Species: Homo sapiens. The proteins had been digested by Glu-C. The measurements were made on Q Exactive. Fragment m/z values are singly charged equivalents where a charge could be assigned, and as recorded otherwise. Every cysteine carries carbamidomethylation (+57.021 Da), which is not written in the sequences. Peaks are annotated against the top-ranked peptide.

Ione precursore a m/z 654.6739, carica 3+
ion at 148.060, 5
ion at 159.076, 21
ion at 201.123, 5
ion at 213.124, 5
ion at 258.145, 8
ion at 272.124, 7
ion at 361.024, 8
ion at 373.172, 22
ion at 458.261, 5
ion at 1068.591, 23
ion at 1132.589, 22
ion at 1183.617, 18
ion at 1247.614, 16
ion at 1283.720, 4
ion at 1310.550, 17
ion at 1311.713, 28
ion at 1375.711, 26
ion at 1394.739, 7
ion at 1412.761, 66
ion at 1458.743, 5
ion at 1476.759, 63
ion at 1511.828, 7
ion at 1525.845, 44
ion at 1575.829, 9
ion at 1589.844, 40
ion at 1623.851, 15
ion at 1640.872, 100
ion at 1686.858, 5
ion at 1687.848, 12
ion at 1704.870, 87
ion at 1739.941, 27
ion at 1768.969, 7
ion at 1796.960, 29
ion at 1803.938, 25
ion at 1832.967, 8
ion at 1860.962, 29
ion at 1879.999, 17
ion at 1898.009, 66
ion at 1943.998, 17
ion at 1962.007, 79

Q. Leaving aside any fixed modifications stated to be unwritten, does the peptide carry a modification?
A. Yes. To be listed: oxidation on M10.

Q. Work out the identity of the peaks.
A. y1 at 148.060; y9 at 1132.589; y10 at 1247.614; y11 at 1375.711; y12 at 1476.759; y13 at 1589.844; y14 at 1704.870; y15 at 1803.938; y16 at 1860.962; b2 at 159.076; b3 at 258.145; b4 at 373.172; y9-CH4SO at 1068.591; y10-CH4SO at 1183.617; y11-CH4SO at 1311.713; y12-CH4SO at 1412.761; y12-H2O at 1458.743; y13-CH4SO at 1525.845; y14-CH4SO at 1640.872; y14-H2O at 1686.858; y14-NH3 at 1687.848; y15-CH4SO at 1739.941; y16-CH4SO at 1796.960; prec at 1962.007; int GVD at 272.124; int DLTK at 458.261

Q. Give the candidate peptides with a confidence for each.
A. TGVDLTKDNM[Oxidation]ALQRVRE (prob. 99%)

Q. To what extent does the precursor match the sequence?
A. The calculated m/z comes out at 654.6740, for an error of -0.1 ppm.

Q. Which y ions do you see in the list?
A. y1, y9, y10, y11, y12, y13, y14, y15 and y16.

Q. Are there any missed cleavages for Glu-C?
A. There are none.

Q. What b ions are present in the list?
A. b2, b3 and b4.